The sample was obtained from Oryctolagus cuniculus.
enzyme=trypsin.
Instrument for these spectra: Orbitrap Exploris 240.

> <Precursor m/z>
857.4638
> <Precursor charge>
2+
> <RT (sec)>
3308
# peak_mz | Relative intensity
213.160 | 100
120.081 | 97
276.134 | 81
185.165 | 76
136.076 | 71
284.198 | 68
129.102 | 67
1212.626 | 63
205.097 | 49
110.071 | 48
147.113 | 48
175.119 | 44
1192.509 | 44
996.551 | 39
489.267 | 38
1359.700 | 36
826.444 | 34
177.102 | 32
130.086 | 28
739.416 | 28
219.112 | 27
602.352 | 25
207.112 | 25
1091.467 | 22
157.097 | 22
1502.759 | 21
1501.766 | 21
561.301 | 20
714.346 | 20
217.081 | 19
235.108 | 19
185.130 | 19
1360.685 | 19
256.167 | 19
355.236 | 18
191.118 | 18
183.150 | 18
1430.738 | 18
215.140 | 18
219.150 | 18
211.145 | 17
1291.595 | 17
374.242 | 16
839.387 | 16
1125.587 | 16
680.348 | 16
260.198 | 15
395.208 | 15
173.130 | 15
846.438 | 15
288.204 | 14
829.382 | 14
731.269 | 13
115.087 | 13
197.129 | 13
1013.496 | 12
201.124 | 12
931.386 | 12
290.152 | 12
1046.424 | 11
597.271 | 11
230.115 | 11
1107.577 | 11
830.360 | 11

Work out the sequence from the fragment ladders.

Neutral mass 1712.913 Da (precursor m/z 857.4638, 2+).

With water plus a proton (19.018) as the starting point, the y ladder from the C-terminus reads:
y1 147.113: +128.095 = K
y2 260.198: +113.085 = L/I
y3 374.242: +114.044 = N
y4 489.267: +115.025 = D
y5 602.352: +113.085 = L/I
y6 739.416: +137.064 = H
y7 826.444: +87.028 = S
y9 996.551: +170.107 = a gap, perhaps A + V, or G + L/I
y10 1125.587: +129.036 = E
y11 1212.626: +87.039 = S
y12 1359.700: +147.074 = F
y13 1430.738: +71.038 = A
y14 1501.766: +71.028 = A
The whole peptide (MH+) lies 212.15 above the last y ion, matching a gap, perhaps L/I + V

Beginning at a proton (1.007), read the b ions from the N-terminus:
b2 213.160: +212.153 = a gap, perhaps L/I + V
b3 284.198: +71.038 = A
b4 355.236: +71.038 = A

Result: <212.153>AAFSE<170.107>SHLDNLK, incomplete where a mass is shown. Leu and Ile weigh the same, so both are written L.

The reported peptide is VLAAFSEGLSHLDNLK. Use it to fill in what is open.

212.153: VL, 212.152 by calculation
170.107: GL, 170.106 by calculation
Whole peptide: calculated 1712.910 Da, measured 1712.913.

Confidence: 99%
Peak annotations:
| m/z | ion |
|---|---|
| 110.07 | immonium H |
| 120.08 | immonium F |
| 129.10 | y1-H2O+ |
| 130.09 | y1-NH3+ |
| 147.11 | y1+ |
| 173.13 | int LS-CO |
| 185.13 | int LA |
| 185.17 | a2+ |
| 191.12 | int AF-CO |
| 201.12 | int LS |
| 207.11 | int FS-CO |
| 213.16 | b2+ |
| 217.08 | int SE |
| 219.11 | int AF |
| 235.11 | int FS |
| 256.17 | int LAA |
| 260.20 | y2+ |
| 284.20 | b3+ |
| 290.15 | int AAF |
| 355.24 | b4+ |
| 374.24 | y3+ |
| 395.21 | int GLSH |
| 489.27 | y4+ |
| 602.35 | y5+ |
| 680.35 | y12++ |
| 739.42 | y6+ |
| 826.44 | y7+ |
| 996.55 | y9+ |
| 1107.58 | y10-H2O+ |
| 1125.59 | y10+ |
| 1212.63 | y11+ |
| 1359.70 | y12+ |
| 1430.74 | y13+ |
| 1501.77 | y14+ |
| 1502.76 | y14+ isotope |
Apparently also in the isolation window: GFAFVTFDDHDTVDK/2 at m/z 857.39, with b2+ 205.10, b3+ 276.13, y6+ 714.35, y9+ 1091.47, y10+ 1192.51